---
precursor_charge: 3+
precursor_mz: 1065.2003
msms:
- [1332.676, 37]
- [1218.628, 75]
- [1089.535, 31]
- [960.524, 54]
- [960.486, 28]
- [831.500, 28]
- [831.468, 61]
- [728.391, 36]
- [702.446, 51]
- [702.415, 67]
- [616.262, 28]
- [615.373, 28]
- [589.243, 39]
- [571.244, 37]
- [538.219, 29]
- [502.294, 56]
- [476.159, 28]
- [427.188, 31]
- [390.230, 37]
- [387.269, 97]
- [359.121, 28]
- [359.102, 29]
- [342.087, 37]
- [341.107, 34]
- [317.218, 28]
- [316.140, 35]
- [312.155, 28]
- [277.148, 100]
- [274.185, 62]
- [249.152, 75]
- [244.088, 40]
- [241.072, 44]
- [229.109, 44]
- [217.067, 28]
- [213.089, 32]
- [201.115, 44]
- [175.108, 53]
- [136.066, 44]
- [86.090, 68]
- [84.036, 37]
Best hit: YLLANGLGSDTDIAVQDDIEEEESLDIVR isolated at M+1 [low] / YLLAN(deam)GLGSDTDIAVQDDIEEEESLDIVR [very low]
The extra dalton could be deamidation or an isotope peak.
Annotation for the leading candidate:
mz,ion
274.185,y2
387.269,y3
502.294,y4
615.373,y5
702.415,y6
831.468,y7
960.486,y8
1089.535,y9
277.148,b2
390.230,b3
728.391,b7-NH3

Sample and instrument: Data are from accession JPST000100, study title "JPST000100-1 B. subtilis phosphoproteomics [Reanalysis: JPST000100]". organism=Bacillus subtilis. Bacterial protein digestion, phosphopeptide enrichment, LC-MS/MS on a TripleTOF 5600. Sample conditions: extract: phosphopeptide enrichment. The digest was prepared with trypsin. Instrument = TripleTOF 5600.